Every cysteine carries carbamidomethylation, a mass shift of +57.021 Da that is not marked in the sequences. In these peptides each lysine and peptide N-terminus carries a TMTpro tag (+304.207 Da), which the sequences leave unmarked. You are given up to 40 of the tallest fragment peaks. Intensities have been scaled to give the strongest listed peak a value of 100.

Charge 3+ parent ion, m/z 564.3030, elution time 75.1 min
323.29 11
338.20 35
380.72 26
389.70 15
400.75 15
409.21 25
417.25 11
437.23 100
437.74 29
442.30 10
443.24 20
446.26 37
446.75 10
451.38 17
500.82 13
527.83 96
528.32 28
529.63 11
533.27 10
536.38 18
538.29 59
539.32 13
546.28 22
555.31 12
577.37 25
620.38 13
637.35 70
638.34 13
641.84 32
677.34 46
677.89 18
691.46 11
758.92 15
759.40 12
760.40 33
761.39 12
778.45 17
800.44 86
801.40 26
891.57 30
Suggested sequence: ESVASLYVEAYR (high, 99%)
Formula: C70[13C]7H120N16[15N]2O24; Matched intensity: 74%; Backbone bonds with an ion: 9 of 11; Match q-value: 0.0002; From protein: Putative integral membrane protein (KY5_4295c, A0A291QCX0); Taxon: Streptomyces formicae
Peak annotations: 437.23 -> b6-H2O++, 527.83 -> b7++, 800.44 -> y6+, 637.35 -> y5+, 538.29 -> y4+, 677.34 -> b10++, 446.26 -> b6++, 338.20 -> y2+, 760.40 -> b5-H2O+, 641.84 -> b9++, 891.57 -> b6+, 801.40 -> y6+ iso1, 409.21 -> y3+, 536.38 -> y9++, 778.45 -> b5+, 400.75 -> y6++, 758.92 -> b11++, 500.82 -> y8++, 638.34 -> y5+ iso1, 539.32 -> y4+ iso1, 620.38 -> b3+, 761.39 -> b5-H2O+ iso1, 691.46 -> b4+

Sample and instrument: Taxon: Streptomyces formicae. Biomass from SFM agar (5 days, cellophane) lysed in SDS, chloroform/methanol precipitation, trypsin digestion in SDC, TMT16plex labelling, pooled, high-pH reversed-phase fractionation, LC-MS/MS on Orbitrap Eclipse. Recorded for this sample: material: whole-cell biomass; medium: SFM agar; time: 5 days growth. The protease here was trypsin. Acquisition details: instrument Orbitrap Eclipse, fragmentation CID. Fragments were measured at unit resolution, so match them within 0.5 m/z.